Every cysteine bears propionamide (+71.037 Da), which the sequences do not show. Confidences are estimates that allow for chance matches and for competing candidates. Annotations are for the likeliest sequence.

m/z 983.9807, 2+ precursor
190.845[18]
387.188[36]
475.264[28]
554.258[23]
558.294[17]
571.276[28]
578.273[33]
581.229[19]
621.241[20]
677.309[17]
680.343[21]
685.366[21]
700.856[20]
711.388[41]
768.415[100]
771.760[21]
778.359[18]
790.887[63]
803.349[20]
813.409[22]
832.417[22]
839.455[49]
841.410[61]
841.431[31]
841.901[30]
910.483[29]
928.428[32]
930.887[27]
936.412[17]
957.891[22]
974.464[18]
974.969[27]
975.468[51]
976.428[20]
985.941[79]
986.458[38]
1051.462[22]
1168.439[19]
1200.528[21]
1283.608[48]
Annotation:
m/z 475.264: y4
m/z 711.388: y6 +HV
m/z 768.415: y7 +G
m/z 839.455: y8 +A
m/z 910.483: y9 +A
m/z 1283.608: y12 +EDE
m/z 790.887: y15²⁺ +PSL
m/z 841.410: y16²⁺ +T
m/z 387.188: b4
m/z 571.276: b6 +PS
m/z 813.409: b8 +LE
m/z 928.428: b9 +D
m/z 832.417: y16-H2O²⁺
m/z 974.969: p-H2O²⁺
m/z 975.468: p-NH3²⁺
Proposed sequence: IGDTPSLEDEAAGHVTQAR [near certain, 99%]
Chemical formula: C81H131N25O32 | Error: +3.9 ppm | Explained intensity: 51% | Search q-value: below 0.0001 | Measured neutral mass: 1965.947 Da | Termini: one end was not made by the enzyme

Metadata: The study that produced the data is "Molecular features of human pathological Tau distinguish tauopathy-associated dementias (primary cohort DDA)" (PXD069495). Origin (species): Homo sapiens. Recorded for this sample: material: cerebral cortex; clinical group: Alzheimer disease; extract: sarkosyl-insoluble fraction. The proteins had been digested by trypsin. Note that the instrument was timsTOF Pro.